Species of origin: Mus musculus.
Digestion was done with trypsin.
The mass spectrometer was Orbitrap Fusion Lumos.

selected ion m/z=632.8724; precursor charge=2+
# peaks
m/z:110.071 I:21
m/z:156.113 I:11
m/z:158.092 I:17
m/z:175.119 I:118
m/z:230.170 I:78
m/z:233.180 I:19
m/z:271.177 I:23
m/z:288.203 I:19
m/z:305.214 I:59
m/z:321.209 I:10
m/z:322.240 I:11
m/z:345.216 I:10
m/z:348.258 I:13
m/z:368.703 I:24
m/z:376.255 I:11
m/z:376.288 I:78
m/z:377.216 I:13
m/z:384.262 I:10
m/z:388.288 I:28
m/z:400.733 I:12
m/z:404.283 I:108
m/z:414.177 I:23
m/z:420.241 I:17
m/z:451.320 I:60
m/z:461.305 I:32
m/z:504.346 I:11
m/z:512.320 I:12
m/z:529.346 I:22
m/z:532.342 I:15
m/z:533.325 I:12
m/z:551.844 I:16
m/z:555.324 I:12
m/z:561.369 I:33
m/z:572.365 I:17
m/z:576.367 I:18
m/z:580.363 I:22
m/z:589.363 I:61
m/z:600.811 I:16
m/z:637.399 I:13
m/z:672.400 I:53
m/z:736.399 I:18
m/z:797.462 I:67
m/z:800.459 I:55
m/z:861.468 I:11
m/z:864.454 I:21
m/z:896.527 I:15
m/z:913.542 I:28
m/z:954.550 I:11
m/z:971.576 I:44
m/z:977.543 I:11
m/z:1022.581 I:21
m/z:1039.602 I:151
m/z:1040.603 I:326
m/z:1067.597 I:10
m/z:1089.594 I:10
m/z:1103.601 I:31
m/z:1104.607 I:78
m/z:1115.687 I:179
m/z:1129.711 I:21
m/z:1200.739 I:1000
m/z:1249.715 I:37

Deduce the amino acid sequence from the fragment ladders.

The uncharged mass of the precursor at m/z 632.8724 (2+) is 1263.730 Da.

y series read C-terminus first; origin at water plus a proton (19.018):
y1 175.119: +156.101 = R
y2 288.203: +113.084 = L/I
y4 529.346: +241.143 = a gap that may be L/I + Q (this step gives no order)
y? 861.468: +332.122 = an open gap
MH+ - last y ion: 403.27 = V with the terminal +304.21

The b series goes from the N-terminus, and its starting value is a proton (1.007):
b1 404.283: +403.276 = V with the terminal +304.21
b2 461.305: +57.022 = G
b3 589.363: +128.058 = Q
b4 736.399: +147.036 = M(+15.99)
b5 864.454: +128.055 = Q
b6 977.543: +113.089 = L/I
Remainder from the last b ion to MH+ minus water: 269.18 = a gap that may be L/I + R (this step gives no order)

The peptide that matches is [TMTpro]-VGQM[Oxidation]QILR, with a calculated mass of 1263.729 Da. The ladders do not distinguish L from I.

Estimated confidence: near certain, 99%
Peak labels:
- 175.119: y1
- 288.203: y2
- 529.346: y4
- 861.468: y7
- 404.283: b1
- 461.305: b2
- 589.363: b3
- 736.399: b4
- 864.454: b5
- 977.543: b6
- 158.092: y1-NH3
- 271.177: y2-NH3
- 384.262: y3-NH3
- 512.320: y4-NH3
- 797.462: y7-CH4SO
- 672.400: b4-CH4SO
- 800.459: b5-CH4SO
- 913.542: b6-CH4SO
- 376.288: a1
- 561.369: a3
- 305.214: whole tag